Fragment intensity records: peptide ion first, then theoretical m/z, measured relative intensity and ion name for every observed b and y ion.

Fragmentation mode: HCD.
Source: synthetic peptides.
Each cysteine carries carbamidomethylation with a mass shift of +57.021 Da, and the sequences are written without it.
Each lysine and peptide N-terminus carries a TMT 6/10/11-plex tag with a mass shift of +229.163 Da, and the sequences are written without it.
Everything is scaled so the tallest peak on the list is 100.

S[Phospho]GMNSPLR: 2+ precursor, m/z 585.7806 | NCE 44
175.119:100 (y1)
288.203:5 (y2)
385.256:18 (y3)
397.169:6 (b1)
454.190:3 (b2)
472.288:12 (y4)
586.331:19 (y5)
699.273:5 (b4)
717.371:5 (y6)
774.393:9 (y7)

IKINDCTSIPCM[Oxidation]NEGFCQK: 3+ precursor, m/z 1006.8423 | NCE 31
343.254:3 (b1)
350.760:1 (b2^2)
376.276:13 (y1)
407.302:2 (b3^2)
464.323:2 (b4^2)
504.334:7 (y2)
521.837:26 (b5^2)
601.852:5 (b6^2)
629.792:1 (y8^2)
652.376:15 (b7^2)
664.365:18 (y3)
695.892:100 (b8^2)
700.512:3 (b2)
709.807:3 (y9^2)
752.434:77 (b9^2)
758.333:81 (y10^2)
800.960:2 (b10^2)
811.433:6 (y4)
813.596:3 (b3)
814.875:4 (y11^2)
868.455:30 (y5)
880.976:3 (b11^2)
927.639:1 (b4)
954.493:2 (b12^2)
997.497:17 (y6)
1011.515:2 (b13^2)
1042.666:7 (b5)
1076.036:4 (b14^2)
1111.540:13 (y7)
1178.081:1 (b16^2)
1202.697:3 (b6)
1258.576:6 (y8)
1303.744:4 (b7)
1390.776:17 (b8)
1503.860:36 (b9)
1515.659:39 (y10)

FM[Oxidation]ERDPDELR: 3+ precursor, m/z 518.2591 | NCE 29
175.119:17 (y1)
288.203:72 (y2)
315.166:9 (y5^2)
372.680:2 (y6^2)
377.239:2 (b1)
405.212:6 (b4^2)
417.246:28 (y3)
450.730:8 (y7^2)
462.726:60 (b5^2)
515.252:3 (y8^2)
524.274:4 (b2)
532.273:2 (y4)
568.766:55 (b7^2)
629.325:53 (y5)
633.287:100 (b8^2)
653.317:4 (b3)
689.829:16 (b9^2)
744.352:8 (y6)

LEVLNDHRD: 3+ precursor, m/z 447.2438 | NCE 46
214.106:3 (y3^2)
290.146:7 (y2)
343.254:43 (b1)
427.205:31 (y3)
472.297:100 (b2)
542.232:2 (y4)
571.365:12 (b3)
656.275:4 (y5)